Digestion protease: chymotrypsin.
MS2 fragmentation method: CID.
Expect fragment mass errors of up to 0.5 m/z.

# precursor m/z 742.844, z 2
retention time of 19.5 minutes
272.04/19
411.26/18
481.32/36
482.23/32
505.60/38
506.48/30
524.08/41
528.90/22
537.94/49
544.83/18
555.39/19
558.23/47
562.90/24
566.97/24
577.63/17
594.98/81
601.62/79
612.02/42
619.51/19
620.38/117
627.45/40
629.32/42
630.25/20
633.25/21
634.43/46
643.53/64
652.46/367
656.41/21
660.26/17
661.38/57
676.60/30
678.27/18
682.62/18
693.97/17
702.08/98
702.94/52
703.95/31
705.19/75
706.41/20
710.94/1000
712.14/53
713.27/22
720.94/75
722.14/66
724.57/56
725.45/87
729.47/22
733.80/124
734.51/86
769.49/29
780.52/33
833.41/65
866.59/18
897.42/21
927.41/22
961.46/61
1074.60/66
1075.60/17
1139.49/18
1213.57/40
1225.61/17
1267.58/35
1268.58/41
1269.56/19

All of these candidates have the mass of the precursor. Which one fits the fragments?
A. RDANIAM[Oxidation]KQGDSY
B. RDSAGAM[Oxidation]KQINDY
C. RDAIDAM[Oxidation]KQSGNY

Best fit: B
In terms of matched b and y ions, the counts are 3 for A, 15 for B and 5 for C.

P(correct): 99%
Ions assigned: y3+ (411.26); y6+ (780.52); y7+ (927.41); y11+ (1213.57); b6+ (558.23); b7+ (705.19); b8+ (833.41); b9+ (961.46); b10+ (1074.60); b11++ (594.98); b12++ or y5+ (652.46); parent-H2O++ (733.80); b10+ isotope (1075.60)